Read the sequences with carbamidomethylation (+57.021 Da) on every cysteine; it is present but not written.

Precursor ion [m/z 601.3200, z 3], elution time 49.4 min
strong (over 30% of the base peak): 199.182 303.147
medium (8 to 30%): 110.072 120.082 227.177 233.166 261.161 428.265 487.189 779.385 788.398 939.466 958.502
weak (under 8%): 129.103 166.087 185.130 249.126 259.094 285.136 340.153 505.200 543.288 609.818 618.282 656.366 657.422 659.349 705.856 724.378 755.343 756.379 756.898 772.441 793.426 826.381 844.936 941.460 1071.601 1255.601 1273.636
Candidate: LIEEVM(+15.99)IGEDKLIHF (secure)
Formula: C82H132N18O25S
Mass error: +2.8 ppm
Matched intensity: 64%
Bond coverage: 10 of 14
Source protein: T-complex protein 1 subunit beta (CCT2, P78371)
Position in protein: 348-362
Organism: Homo sapiens
Neutral mass: 1800.938 Da
Residues the ladder does not order: G8-E9, D10-K11
Labelled peaks:
a2+ 199.182
y2+ 303.147
b2+ 227.177
imm(F) 120.082
y13++ 788.398
y8+ 958.502
imm(H) 110.072
y13-H2O++ 779.385
y9+ 1071.601
b11+ 1273.636
EEVM(+15.99) internal 505.200
EE internal 259.094
y6+ 772.441
y2-H2O+ 285.136
y10++ 609.818
y11++ 659.349
y1+ 166.087
y14++ 844.936

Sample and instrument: In terms of species, the sample is from Homo sapiens. Spectra were acquired by HCD fragmentation.